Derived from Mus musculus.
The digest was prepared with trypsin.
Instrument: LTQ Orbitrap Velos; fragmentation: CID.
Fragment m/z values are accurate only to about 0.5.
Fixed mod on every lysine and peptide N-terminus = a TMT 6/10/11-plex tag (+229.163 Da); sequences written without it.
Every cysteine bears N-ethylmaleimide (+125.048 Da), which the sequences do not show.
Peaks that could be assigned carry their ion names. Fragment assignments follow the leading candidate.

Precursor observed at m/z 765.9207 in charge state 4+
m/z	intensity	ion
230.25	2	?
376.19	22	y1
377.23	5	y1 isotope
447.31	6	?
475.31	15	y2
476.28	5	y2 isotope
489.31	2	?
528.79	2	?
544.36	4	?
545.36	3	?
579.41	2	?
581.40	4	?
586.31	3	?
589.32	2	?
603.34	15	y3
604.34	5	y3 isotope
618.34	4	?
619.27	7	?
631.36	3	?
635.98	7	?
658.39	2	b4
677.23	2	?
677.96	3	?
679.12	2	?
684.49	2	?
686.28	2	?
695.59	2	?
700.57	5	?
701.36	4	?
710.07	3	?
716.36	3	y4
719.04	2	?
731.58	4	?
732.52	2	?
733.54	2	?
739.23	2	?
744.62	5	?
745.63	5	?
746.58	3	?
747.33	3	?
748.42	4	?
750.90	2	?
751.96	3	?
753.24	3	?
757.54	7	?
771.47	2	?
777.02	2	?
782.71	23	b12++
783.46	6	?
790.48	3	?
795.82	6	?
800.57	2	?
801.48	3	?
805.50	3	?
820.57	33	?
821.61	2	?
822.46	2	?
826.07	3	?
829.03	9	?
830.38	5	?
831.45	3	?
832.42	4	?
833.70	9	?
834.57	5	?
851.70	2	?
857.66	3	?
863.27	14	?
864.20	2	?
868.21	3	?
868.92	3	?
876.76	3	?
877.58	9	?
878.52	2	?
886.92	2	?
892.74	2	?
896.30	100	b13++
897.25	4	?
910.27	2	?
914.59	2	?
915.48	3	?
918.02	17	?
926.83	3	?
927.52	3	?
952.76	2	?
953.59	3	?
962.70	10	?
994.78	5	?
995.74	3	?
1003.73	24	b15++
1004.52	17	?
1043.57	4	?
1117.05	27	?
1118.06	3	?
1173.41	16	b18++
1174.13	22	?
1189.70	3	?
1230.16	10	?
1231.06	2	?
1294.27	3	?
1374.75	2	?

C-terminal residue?
It is lysine (K).

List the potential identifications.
{"IDISPAPENPHYCLTPELLQVK": "99%"}

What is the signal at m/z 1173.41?
m/z 1173.41 is identified as b18++, representing the first 18 residues (IDISPAPENPHYCLTPEL), charge 2+.